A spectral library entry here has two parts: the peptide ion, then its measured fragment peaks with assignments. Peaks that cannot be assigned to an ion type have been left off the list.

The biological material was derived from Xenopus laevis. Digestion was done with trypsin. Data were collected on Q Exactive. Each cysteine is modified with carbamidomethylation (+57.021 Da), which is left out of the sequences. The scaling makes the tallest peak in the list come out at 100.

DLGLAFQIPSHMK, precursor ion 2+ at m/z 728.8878
101.071	15	immonium Q
110.072	37	immonium H
120.081	58	immonium F
129.102	42	y1-18
130.087	12	y1-17
143.118	22	internal-LG-28
147.113	17	y1
157.097	8	internal-PS-28
157.134	5	internal-LA-28
171.113	21	internal-LG
183.149	8	internal-IP-28
185.091	5	internal-PS
185.129	7	internal-LA
191.118	10	internal-AF-28
201.123	88	a2
211.144	7	internal-IP
219.113	7	internal-AF
225.098	4	internal-SH
229.118	73	b2
242.150	15	internal-QI
268.129	6	b3-18
269.106	10	internal-HM
276.134	15	internal-FQ
278.153	9	y2
284.196	5	internal-LGL
286.140	100	b3
304.140	8	internal-PSH-18
322.151	12	internal-PSH
347.171	8	internal-AFQ
371.229	9	a4
399.225	12	b4
415.211	14	y3
442.270	7	a5
453.192	13	internal-PSHM
470.262	9	b5
502.244	7	y4
581.288	7	y5-18
599.297	75	y5
712.382	16	y6
823.413	12	y7-17
840.434	5	y7
987.509	11	y8
1058.549	10	y9
Certainty: high

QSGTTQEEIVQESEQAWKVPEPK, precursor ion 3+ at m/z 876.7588
187.107	12	y3^2
198.087	8	b2-18
199.071	16	b2-17
216.097	10	b2
226.154	24	y2-18
244.165	100	y2
311.136	4	internal-EQA-18
329.145	4	internal-EQA
341.218	8	internal-IVQ
345.137	3	internal-QES
355.197	7	y3-18
357.140	7	b4-17
387.148	7	internal-QEE
470.260	56	y4
569.328	16	y5
697.421	15	y6
715.286	4	b7-17
843.343	15	b8-18
883.500	12	y7
954.549	17	y8
956.426	14	b9-18
1055.496	12	b10-18
1065.554	4	y9-17
1068.516	3	y18-18^2
1082.590	4	y9
1298.676	12	y11
1312.619	4	b12-18
1427.698	10	y12
1538.742	4	y13-17
Certainty: high

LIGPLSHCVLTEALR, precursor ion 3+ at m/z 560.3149
133.042	7	immonium C(cam)
158.092	7	y1-17
175.119	31	y1
199.180	100	a2
227.175	17	b2
268.166	3	internal-IGP
271.177	3	y2-17
359.240	14	y3
385.129	4	internal-SHC
488.283	4	y4
589.331	18	y5
702.413	18	y6
726.889	3	y13^2
801.487	15	y7
961.514	30	y8
1098.565	7	y9
1185.606	9	y10
1298.684	3	y11
Certainty: high

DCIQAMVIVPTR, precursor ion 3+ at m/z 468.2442
104.053	33	immonium M
112.088	4	immonium R-17
133.043	3	immonium C(cam)
158.092	12	y1-17
175.119	79	y1
187.113	12	y3^2
276.065	21	b2
276.166	13	y2
313.187	5	internal-IQA
355.206	4	y3-18
356.190	22	y3-17
373.219	100	y3
389.151	7	b3
402.177	4	internal-CIQ
472.289	42	y4
517.204	4	b4
585.372	47	y5
588.241	25	b5
684.437	14	y6
Certainty: high